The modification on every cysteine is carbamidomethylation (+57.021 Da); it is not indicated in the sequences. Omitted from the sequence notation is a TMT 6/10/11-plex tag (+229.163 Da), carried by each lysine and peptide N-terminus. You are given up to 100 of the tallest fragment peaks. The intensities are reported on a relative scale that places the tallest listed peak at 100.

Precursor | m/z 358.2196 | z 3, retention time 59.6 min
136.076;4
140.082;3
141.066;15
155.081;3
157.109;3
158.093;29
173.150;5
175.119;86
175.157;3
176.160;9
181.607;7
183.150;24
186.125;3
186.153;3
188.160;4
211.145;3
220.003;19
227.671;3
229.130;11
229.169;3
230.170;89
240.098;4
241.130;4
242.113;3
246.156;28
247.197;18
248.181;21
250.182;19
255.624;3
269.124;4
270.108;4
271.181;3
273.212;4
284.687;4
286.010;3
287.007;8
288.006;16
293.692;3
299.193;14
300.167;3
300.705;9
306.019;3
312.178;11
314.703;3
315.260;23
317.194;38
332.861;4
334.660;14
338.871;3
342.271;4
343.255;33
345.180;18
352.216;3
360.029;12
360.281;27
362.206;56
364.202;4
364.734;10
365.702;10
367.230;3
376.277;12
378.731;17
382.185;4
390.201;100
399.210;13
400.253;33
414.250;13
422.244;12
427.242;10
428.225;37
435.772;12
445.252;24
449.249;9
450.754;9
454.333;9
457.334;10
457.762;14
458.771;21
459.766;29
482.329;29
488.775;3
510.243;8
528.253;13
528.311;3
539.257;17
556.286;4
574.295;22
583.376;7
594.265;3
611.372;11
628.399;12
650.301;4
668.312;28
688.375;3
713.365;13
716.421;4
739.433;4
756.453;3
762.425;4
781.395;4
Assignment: LREQAAR
Confidence: 99%
Other contenders: n/a
Modified residues: only the fixed ones; Molecular formula: C42[13C]4H82N15[15N]O13; Share of listed intensity explained: 42%; Bonds covered: 6 of 6; Protein match: E3 ubiquitin-protein ligase TRIM56 (TRIM56, Q9BRZ2); Order not fixed by the main ion series: none
Marked peaks:
| m/z | ion |
|---|---|
| 157.11 | y1-H2O |
| 158.09 | y1-NH3 |
| 175.12 | y1 |
| 229.13 | y2-NH3 |
| 230.17 | intact tag |
| 246.16 | y2 |
| 250.18 | b2++ |
| 300.17 | y3-NH3 |
| 314.70 | b3++ |
| 315.26 | a1 |
| 317.19 | y3 |
| 343.26 | b1 |
| 352.22 | parent-H2O+++ |
| 365.70 | y6++ |
| 378.73 | b4++ |
| 414.25 | b5++ |
| 427.24 | y4-H2O |
| 428.23 | y4-NH3 |
| 445.25 | y4 |
| 482.33 | b2-NH3 |
| 556.29 | y5-H2O |
| 574.30 | y5 |
| 611.37 | b3-NH3 |
| 628.40 | b3 |
| 713.37 | y6-NH3 |
| 739.43 | b4-NH3 |
| 756.45 | b4 |

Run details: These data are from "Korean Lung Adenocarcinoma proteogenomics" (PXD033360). Species sampled: Homo sapiens. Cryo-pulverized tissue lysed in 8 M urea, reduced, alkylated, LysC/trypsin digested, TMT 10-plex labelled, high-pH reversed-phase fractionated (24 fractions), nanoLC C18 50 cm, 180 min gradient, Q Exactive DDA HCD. Sample conditions: material: lung tissue; clinical group: never-smoker lung adenocarcinoma without EGFR or ALK alteration; extract: tryptic peptides, high-pH reversed-phase fraction, global proteome; fraction: 10. Protease: trypsin. The spectra come from Q Exactive, and fragmentation was by HCD.